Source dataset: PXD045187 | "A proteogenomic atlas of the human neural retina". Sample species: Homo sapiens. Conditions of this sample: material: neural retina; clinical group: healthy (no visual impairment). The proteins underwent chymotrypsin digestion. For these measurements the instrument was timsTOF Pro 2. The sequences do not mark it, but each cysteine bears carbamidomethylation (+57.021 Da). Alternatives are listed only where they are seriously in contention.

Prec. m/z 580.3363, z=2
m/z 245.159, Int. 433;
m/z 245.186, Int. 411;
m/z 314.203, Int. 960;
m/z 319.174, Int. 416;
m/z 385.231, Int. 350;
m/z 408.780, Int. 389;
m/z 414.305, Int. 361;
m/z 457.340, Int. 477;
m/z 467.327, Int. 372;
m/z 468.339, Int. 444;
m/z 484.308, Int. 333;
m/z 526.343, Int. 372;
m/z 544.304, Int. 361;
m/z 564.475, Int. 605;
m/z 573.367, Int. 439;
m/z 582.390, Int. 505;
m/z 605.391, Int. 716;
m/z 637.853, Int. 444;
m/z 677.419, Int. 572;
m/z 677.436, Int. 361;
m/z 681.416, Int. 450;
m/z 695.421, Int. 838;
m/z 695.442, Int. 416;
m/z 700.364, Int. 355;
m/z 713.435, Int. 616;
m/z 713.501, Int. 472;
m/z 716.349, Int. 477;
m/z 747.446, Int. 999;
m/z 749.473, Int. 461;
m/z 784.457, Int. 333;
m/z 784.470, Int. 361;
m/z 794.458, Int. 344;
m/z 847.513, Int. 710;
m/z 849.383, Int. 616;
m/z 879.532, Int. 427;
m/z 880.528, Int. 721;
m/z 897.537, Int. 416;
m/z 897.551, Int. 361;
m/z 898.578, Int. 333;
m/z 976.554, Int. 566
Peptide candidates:
- ALEVAAKTLPF | 0.90
Modifications: none
Molecular formula: C55H90N12O15
Theoretical neutral mass: 1158.6649 Da
Mass error: -5.9 ppm
Matched intensity: 18%
Bonds covered: 3 of 10
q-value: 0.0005
Neutral mass: 1158.658 Da
Matched peaks:
m/z 245.159, Int. 433 <?>;
m/z 245.186, Int. 411 <?>;
m/z 314.203, Int. 960 <?>;
m/z 319.174, Int. 416 <?>;
m/z 385.231, Int. 350 <?>;
m/z 408.780, Int. 389 <?>;
m/z 414.305, Int. 361 <?>;
m/z 457.340, Int. 477 <?>;
m/z 467.327, Int. 372 <?>;
m/z 468.339, Int. 444 <?>;
m/z 484.308, Int. 333 <?>;
m/z 526.343, Int. 372 <?>;
m/z 544.304, Int. 361 <?>;
m/z 564.475, Int. 605 <?>;
m/z 573.367, Int. 439 <?>;
m/z 582.390, Int. 505 <?>;
m/z 605.391, Int. 716 <?>;
m/z 637.853, Int. 444 <?>;
m/z 677.419, Int. 572 <?>;
m/z 677.436, Int. 361 <?>;
m/z 681.416, Int. 450 <?>;
m/z 695.421, Int. 838 <?>;
m/z 695.442, Int. 416 <?>;
m/z 700.364, Int. 355 <?>;
m/z 713.435, Int. 616 <?>;
m/z 713.501, Int. 472 <?>;
m/z 716.349, Int. 477 <?>;
m/z 747.446, Int. 999 <y7>;
m/z 749.473, Int. 461 <?>;
m/z 784.457, Int. 333 <b8>;
m/z 784.470, Int. 361 <?>;
m/z 794.458, Int. 344 <?>;
m/z 847.513, Int. 710 <?>;
m/z 849.383, Int. 616 <?>;
m/z 879.532, Int. 427 <b9-H2O>;
m/z 880.528, Int. 721 <b9-NH3>;
m/z 897.537, Int. 416 <b9>;
m/z 897.551, Int. 361 <?>;
m/z 898.578, Int. 333 <?>;
m/z 976.554, Int. 566 <b10-H2O>